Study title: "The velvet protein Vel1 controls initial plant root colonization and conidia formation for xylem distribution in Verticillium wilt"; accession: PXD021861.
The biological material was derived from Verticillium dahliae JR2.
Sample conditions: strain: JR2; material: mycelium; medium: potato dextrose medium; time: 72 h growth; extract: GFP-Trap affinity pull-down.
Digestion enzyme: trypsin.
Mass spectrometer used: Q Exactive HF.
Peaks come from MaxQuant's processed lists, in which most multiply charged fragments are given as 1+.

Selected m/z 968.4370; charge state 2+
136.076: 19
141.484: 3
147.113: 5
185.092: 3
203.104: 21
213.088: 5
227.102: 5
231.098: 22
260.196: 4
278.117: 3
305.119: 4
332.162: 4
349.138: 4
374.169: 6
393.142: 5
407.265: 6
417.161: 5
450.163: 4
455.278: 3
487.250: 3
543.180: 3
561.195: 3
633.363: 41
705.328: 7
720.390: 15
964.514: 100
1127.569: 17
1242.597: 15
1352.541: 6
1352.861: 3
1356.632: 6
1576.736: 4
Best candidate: TEEGYNDYPFSPEFLK
Estimated confidence: 0.99
Modified residues: none
Molecular formula: C90H122N18O30
Precursor mass error: +1.0 ppm
Share of listed intensity explained: 90%
Taxon: Verticillium dahliae
Measured neutral mass: 1934.859 Da
Fragment assignments: 136.076 -> immonium Y; 147.113 -> y1; 185.092 -> internal-SP; 203.104 -> a2; 213.088 -> b2-18; 227.102 -> internal-PE; 231.098 -> b2; 260.196 -> y2; 332.162 -> internal-PFS; 374.169 -> internal-PEF; 393.142 -> internal-YND; 407.265 -> y3; 417.161 -> b4; 450.163 -> internal-GYND; 633.363 -> y5; 705.328 -> internal-PFSPEF; 720.390 -> y6; 964.514 -> y8; 1127.569 -> y9; 1242.597 -> y10; 1356.632 -> y11; 1576.736 -> y13